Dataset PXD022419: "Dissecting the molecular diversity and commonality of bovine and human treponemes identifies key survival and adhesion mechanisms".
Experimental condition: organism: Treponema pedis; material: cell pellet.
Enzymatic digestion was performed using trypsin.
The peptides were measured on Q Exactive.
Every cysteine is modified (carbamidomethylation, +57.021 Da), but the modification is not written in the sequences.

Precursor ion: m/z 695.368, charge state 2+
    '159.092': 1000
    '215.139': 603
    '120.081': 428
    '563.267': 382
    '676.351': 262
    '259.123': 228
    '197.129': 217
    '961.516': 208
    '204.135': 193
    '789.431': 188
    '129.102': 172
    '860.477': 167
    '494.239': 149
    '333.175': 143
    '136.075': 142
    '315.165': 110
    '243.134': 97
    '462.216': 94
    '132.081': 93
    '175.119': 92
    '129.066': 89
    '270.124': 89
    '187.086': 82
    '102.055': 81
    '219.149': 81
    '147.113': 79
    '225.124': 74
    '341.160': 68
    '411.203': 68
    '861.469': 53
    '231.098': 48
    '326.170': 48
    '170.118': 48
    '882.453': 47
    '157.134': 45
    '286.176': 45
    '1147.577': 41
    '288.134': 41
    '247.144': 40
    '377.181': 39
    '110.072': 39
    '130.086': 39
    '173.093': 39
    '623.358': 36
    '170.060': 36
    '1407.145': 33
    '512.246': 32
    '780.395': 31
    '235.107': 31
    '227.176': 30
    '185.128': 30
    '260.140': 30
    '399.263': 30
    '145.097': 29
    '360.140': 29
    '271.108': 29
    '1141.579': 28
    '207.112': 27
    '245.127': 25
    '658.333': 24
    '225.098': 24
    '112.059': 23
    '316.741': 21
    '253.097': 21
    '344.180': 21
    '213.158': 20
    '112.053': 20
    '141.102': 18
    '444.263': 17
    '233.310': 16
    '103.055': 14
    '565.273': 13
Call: EIWTAILTEEGK
Confidence: almost certain
Calculated monoisotopic mass: 1388.7187 Da; Share of listed intensity explained: 66%; Neutral mass: 1388.721 Da
Identified fragments:
  102.055 a1+
  129.102 y1-H2O+
  130.086 y1-NH3+
  145.097 internal-TA-CO
  147.113 y1+
  157.134 internal-AI-CO
  159.092 imm(W)
  173.093 internal-TA
  185.128 internal-AI
  204.135 y2+
  215.139 a2+
  225.124 b2-H2O+
  227.176 internal-IL
  231.098 internal-TE
  243.134 b2+
  260.140 internal-WT-CO
  270.124 internal-WT-H2O
  286.176 internal-TAI
  288.134 internal-WT
  315.165 y3-H2O+
  326.170 internal-LTE-H2O
  333.175 y3+
  344.180 internal-LTE
  360.140 internal-TEE
  399.263 internal-TAIL
  411.203 b3-H2O+
  462.216 y4+
  512.246 b4-H2O+
  563.267 y5+
  658.333 y6-H2O+
  676.351 y6+
  789.431 y7+
  860.477 y8+
  961.516 y9+
  1147.577 y10+